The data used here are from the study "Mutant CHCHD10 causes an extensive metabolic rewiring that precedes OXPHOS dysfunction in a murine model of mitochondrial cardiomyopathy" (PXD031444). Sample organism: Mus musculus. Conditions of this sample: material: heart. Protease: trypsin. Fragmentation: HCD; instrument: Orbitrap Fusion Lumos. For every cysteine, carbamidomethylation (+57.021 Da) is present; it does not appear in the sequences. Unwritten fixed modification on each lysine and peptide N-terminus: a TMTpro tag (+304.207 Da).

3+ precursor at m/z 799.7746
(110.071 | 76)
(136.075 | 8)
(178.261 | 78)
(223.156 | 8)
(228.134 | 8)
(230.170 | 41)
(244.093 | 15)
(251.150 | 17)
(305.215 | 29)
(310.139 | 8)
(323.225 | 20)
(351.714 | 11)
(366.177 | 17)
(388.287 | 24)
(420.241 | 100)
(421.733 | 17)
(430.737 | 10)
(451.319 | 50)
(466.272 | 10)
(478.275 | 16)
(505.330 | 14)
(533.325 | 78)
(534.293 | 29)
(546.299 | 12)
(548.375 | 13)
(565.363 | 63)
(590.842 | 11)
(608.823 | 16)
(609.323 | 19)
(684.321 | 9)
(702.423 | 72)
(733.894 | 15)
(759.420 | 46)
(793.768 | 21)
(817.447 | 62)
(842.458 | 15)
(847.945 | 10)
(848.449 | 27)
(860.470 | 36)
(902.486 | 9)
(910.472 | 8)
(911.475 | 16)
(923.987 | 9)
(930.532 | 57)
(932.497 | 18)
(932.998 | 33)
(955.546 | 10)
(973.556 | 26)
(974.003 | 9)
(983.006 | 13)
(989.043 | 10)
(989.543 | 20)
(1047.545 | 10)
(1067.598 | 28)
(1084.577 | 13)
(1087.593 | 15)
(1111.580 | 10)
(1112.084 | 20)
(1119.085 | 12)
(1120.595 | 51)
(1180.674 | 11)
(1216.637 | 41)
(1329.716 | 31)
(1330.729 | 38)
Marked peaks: 451.319 [y1], 565.363 [y2], 702.423 [y3], 351.714 [y3++], 817.447 [y4], 930.532 [y5], 1067.598 [y6], 1180.674 [y7], 590.842 [y7++], 932.497 [y13++], 989.043 [y14++], 420.241 [b1], 533.325 [b2], 759.420 [b4], 860.470 [b5], 973.556 [b6], 1087.593 [b7], 1216.637 [b8], 1329.716 [b9], 733.894 [b10++], 847.945 [b12++], 923.987 [y13-NH3++], 842.458 [b5-H2O], 955.546 [b6-H2O], 505.330 [a2], 793.768 [precursor-NH3+++], 223.156 [internal-LH-CO], 228.134 [internal-LN], 244.093 [internal-NE], 251.150 [internal-LH], 366.177 [internal-HLD], 684.321 [internal-PETLNE], 110.071 [imm(H)], 305.215 [cleaved tag], 848.449 [b12++ isotope], 932.998 [y13++ isotope], 989.543 [y14++ isotope], 1330.729 [b9 isotope]
Best hit: DLPETLNELHLDHNK isolated at M+1
Confidence: very likely
Lower-ranked matches: none close
Monoisotopic mass: 2395.2993 Da
Precursor neutral mass: 2396.302 Da (M+1 peak)
Residues whose order the peaks leave open: P3-E4